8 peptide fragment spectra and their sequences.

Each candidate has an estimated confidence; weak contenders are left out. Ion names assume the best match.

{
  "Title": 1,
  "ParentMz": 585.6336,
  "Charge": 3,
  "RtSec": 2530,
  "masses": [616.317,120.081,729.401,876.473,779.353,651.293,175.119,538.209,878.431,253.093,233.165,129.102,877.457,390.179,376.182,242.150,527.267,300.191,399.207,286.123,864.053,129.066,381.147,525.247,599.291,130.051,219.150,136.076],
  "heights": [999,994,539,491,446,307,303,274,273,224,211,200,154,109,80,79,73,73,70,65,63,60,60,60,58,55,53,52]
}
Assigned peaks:
- 120.081: imm F
- 175.119: y1
- 242.150: int(IQ)
- 253.093: b2
- 286.123: int(PGM)
- 390.179: b7^2
- 399.207: int(PGMI)
- 527.267: int(PGMIQ)
- 538.209: b5
- 599.291: y6-17
- 616.317: y6
- 651.293: b6
- 729.401: y7
- 779.353: b7
- 876.473: y8
Ranked matches:
1. DHPGMIQVFLGNNGVR as its M+1 isotope: 99%
Formula: C76H120N24O22S
Explained intensity: 78%
Backbone bonds with an ion: 8 of 15

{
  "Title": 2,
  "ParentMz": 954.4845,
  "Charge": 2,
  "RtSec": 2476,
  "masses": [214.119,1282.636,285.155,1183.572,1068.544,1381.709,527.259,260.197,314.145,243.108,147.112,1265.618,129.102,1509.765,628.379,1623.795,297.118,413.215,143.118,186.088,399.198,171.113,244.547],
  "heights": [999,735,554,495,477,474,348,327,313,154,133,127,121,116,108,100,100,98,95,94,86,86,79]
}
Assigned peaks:
- 129.102: y1-18
- 143.118: int(VA-28)
- 147.112: y1
- 171.113: int(VA)
- 186.088: int(AN)
- 214.119: b2
- 243.108: int(NQ)
- 260.197: y2
- 285.155: b3
- 314.145: int(ANQ)
- 399.198: b4
- 413.215: int(VANQ)
- 527.259: b5
- 628.379: y5
- 1068.544: y8
- 1183.572: y9
- 1265.618: y10-17
- 1282.636: y10
- 1381.709: y11
- 1509.765: y12
- 1623.795: y13
Ranked matches:
1. [Carbamyl]-AVANQVVDNYYRPDLK: 85%
Formula: C84H130N24O27
Explained intensity: 97%
Backbone bonds with an ion: 10 of 15

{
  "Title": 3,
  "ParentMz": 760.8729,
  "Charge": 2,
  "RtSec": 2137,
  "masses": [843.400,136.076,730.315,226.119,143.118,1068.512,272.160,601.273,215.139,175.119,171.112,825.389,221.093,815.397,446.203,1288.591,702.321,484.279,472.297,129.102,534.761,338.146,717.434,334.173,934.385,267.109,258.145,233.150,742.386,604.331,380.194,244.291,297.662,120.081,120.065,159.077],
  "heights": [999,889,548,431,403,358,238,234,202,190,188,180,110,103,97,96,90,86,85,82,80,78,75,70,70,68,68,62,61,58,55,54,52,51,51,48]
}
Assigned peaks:
- 120.065: y1
- 136.076: imm Y
- 143.118: int(GL-28)
- 159.077: b2
- 171.112: int(GL)
- 215.139: y2-18
- 221.093: int(YG)
- 226.119: int(PQ)
- 233.150: y2
- 267.109: int(HE)
- 272.160: y3-18
- 334.173: int(YGL)
- 338.146: int(AHE)
- 380.194: int(HEL)
- 446.203: b5-18
- 534.761: b10^2
- 601.273: b6
- 702.321: a7
- 730.315: b7
- 825.389: b8-18
- 843.400: b8
- 1068.512: b10
- 1288.591: b12
Ranked matches:
1. ASAYAHELPQYGLT: 99%
Formula: C69H101N17O22
Explained intensity: 84%
Backbone bonds with an ion: 7 of 13

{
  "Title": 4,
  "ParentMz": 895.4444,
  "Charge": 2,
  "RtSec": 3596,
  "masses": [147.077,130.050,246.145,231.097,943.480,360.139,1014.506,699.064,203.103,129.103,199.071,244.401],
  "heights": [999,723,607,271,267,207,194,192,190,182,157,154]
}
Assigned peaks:
- 130.050: y1-17
- 147.077: y1
- 203.103: a2
- 231.097: b2
- 246.145: y2
- 360.139: b3
- 943.480: b8
- 1014.506: b9
Ranked matches:
1. TEELNKEVASNSELVQ: 90%
Formula: C74H124N20O31
Explained intensity: 83%
Backbone bonds with an ion: 6 of 15

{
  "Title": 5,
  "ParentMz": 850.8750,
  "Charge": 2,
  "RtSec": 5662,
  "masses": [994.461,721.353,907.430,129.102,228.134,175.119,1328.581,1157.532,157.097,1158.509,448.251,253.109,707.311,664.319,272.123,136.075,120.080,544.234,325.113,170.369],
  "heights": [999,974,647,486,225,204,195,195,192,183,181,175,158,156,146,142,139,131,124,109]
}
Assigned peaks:
- 129.102: a1
- 136.075: imm Y
- 157.097: b1
- 175.119: y1
- 272.123: b2
- 448.251: y4
- 544.234: b5
- 664.319: y6
- 707.311: b6
- 721.353: y7
- 907.430: y8
- 994.461: y9
- 1157.532: y10
- 1328.581: y12
Ranked matches:
1. [Carbamyl]-LDTGNYSWGSEATTR: 90%
Formula: C71H105N21O28
Explained intensity: 83%
Backbone bonds with an ion: 10 of 14

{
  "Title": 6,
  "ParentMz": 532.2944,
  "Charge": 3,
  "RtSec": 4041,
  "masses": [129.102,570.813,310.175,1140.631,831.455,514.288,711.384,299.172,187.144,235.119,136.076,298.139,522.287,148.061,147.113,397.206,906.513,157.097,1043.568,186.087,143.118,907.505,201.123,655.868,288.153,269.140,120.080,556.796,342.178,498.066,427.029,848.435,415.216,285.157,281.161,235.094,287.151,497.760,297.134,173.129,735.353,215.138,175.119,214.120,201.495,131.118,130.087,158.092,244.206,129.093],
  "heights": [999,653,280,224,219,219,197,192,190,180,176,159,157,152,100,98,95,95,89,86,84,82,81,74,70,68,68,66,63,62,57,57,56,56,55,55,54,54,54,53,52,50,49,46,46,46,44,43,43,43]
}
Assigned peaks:
- 129.102: a1
- 130.087: y1-17
- 136.076: imm Y
- 147.113: y1
- 157.097: b1
- 158.092: int(QG-28)
- 186.087: int(QG)
- 235.119: int(PH)
- 285.157: b2
- 299.172: int(QGI)
- 310.175: y2
- 342.178: b3
- 522.287: y8^2
- 570.813: y9^2
- 655.868: y11^2
- 711.384: y12-17^2
- 906.513: y7
- 1043.568: y8
- 1140.631: y9
Ranked matches:
1. [Carbamyl]-IQGIPHLRPTEYK: 85%
Formula: C72H115N21O20
Explained intensity: 60%
Backbone bonds with an ion: 8 of 12

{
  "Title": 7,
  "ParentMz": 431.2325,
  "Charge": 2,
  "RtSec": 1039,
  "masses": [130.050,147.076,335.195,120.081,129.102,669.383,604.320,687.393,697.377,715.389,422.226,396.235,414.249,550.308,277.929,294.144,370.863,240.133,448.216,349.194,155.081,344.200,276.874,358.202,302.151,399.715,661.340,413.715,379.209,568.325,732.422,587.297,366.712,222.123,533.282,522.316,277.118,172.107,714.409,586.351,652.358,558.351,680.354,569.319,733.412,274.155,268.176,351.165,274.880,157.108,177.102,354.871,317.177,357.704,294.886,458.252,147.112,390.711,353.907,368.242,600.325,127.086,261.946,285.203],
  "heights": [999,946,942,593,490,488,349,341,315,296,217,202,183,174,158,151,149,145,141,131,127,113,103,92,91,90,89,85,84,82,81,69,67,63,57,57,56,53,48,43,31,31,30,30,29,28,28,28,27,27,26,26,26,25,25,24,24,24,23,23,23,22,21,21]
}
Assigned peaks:
- 120.081: imm F
- 127.086: int(PG-28)
- 130.050: y1-17
- 147.076: y1
- 155.081: int(PG)
- 240.133: b2-18
- 277.118: y2-17
- 285.203: int(KR)
- 294.144: y2
- 302.151: int(PGF)
- 349.194: b6-18^2
- 351.165: y3
- 358.202: b6^2
- 366.712: y6^2
- 396.235: b3-18
- 414.249: b3
- 422.226: prec-18^2
- 448.216: y4
- 458.252: int(RPGF)
- 550.308: b5-18
- 568.325: b5
- 587.297: y5-17
- 604.320: y5
- 687.393: a6
- 697.377: b6-18
- 715.389: b6
- 732.422: y6
Ranked matches:
1. EKRPGFQ: 99%
Formula: C38H60N12O11
Explained intensity: 62%
Backbone bonds with an ion: 6 of 6

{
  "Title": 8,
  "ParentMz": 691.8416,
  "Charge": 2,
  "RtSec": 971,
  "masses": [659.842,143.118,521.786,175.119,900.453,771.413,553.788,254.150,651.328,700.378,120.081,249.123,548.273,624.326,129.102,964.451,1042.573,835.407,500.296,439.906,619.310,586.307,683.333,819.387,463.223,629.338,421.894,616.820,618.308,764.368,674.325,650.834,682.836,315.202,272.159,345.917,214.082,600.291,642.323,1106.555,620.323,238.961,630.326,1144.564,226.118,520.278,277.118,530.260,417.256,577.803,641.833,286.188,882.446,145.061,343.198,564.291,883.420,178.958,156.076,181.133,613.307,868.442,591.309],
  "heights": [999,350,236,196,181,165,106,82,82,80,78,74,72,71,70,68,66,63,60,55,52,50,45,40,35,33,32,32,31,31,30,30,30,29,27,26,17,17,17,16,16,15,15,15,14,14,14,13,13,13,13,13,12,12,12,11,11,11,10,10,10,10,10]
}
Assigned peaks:
- 120.081: imm F
- 175.119: y1
- 249.123: a2
- 277.118: b2
- 286.188: y2-17
- 343.198: int(K[Methyl]EA)
- 417.256: y3
- 500.296: y4-64
- 520.278: a4
- 521.786: y9-64^2
- 530.260: b4-18
- 548.273: b4
- 553.788: y9^2
- 564.291: y4
- 586.307: y10-64^2
- 591.309: a5
- 618.308: y10^2
- 619.310: b5
- 629.338: y5-64
- 659.842: prec-64^2
- 682.836: prec-18^2
- 683.333: prec-17^2
- 764.368: y6
- 771.413: y7-64
- 819.387: b7
- 835.407: y7
- 900.453: y8-64
- 964.451: y8
- 1106.555: y9
- 1144.564: b10-64
Ranked matches:
1. FEK[Methyl]EAAEM[Oxidation]NKR: 90%
Formula: C58H95N17O20S
Explained intensity: 68%
Backbone bonds with an ion: 8 of 10

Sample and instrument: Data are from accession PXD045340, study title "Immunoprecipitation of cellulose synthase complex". Taxonomy: Arabidopsis thaliana. 10-day-old seedlings homogenised in Co-IP buffer; 5 mg protein incubated with GFP-Trap A beads, washed, on-bead trypsin digestion with DTT reduction and iodoacetamide alkylation; LC-MS/MS on Q Exactive; Proteome Discoverer 2.4 search. The sample: material: seedlings; genotype: expressing LTi6b-GFP; treatment: control bait LTi6b-GFP; time: 10 days old; extract: GFP-Trap immunoprecipitation, on-bead trypsin digest. The proteins underwent trypsin digestion. Fragmentation was carried out by HCD, with Q Exactive as the instrument.